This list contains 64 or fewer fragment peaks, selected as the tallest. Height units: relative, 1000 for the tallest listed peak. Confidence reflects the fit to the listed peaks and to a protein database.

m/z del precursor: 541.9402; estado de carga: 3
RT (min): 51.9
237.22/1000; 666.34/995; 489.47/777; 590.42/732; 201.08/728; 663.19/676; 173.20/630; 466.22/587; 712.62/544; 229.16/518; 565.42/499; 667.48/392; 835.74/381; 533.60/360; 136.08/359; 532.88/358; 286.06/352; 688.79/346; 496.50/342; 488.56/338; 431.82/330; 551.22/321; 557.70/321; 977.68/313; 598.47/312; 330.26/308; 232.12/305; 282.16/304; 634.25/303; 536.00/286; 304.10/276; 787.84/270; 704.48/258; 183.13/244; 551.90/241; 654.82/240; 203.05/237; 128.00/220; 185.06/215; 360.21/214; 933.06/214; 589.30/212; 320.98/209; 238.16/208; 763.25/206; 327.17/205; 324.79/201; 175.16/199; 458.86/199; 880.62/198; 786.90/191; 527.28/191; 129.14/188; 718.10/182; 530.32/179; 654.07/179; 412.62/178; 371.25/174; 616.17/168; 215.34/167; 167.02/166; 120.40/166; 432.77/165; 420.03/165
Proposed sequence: VTVEMSPYDLEKGR 0.99
Modifications: none | Monoisotopic mass: 1622.7974 Da | Share of listed intensity explained: 29% | Bonds covered: 10 of 13 | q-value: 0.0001 | Protein match: Translation initiation factor IF-1 (infA, A0A1S1P2X5) | Location: 53-66 | Taxon: Methylorubrum extorquens
Ion assignments:
237.22/1000 [?]; 666.34/995 [?]; 489.47/777 [y4 or y8++]; 590.42/732 [?]; 201.08/728 [b2]; 663.19/676 [y11++]; 173.20/630 [a2]; 466.22/587 [?]; 712.62/544 [y12++]; 229.16/518 [?]; 565.42/499 [?]; 667.48/392 [?]; 835.74/381 [?]; 533.60/360 [?]; 136.08/359 [immonium Y]; 532.88/358 [y9++]; 286.06/352 [?]; 688.79/346 [?]; 496.50/342 [?]; 488.56/338 [?]; 431.82/330 [?]; 551.22/321 [?]; 557.70/321 [?]; 977.68/313 [y8]; 598.47/312 [y10++]; 330.26/308 [?]; 232.12/305 [y2]; 282.16/304 [?]; 634.25/303 [?]; 536.00/286 [?]; 304.10/276 [?]; 787.84/270 [?]; 704.48/258 [?]; 183.13/244 [?]; 551.90/241 [?]; 654.82/240 [?]; 203.05/237 [?]; 128.00/220 [?]; 185.06/215 [?]; 360.21/214 [y3]; 933.06/214 [?]; 589.30/212 [?]; 320.98/209 [?]; 238.16/208 [?]; 763.25/206 [y13++]; 327.17/205 [?]; 324.79/201 [?]; 175.16/199 [y1]; 458.86/199 [?]; 880.62/198 [y7]; 786.90/191 [?]; 527.28/191 [?]; 129.14/188 [?]; 718.10/182 [?]; 530.32/179 [?]; 654.07/179 [y11-H2O++]; 412.62/178 [?]; 371.25/174 [?]; 616.17/168 [?]; 215.34/167 [y2-NH3 or b4++]; 167.02/166 [?]; 120.40/166 [?]; 432.77/165 [?]; 420.03/165 [?]

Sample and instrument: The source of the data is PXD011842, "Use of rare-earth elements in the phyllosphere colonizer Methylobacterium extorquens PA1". The sample comes from Methylorubrum extorquens PA1. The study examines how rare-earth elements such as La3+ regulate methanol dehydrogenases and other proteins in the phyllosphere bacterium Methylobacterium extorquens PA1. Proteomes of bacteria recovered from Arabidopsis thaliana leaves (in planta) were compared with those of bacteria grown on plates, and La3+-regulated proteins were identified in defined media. Sample conditions: strain: PA1; material: bacterial cells. The enzyme used for digestion was trypsin. MS instrument: Orbitrap Fusion | fragmentation: HCD. Fragments were measured at unit resolution, so match them within 0.5 m/z.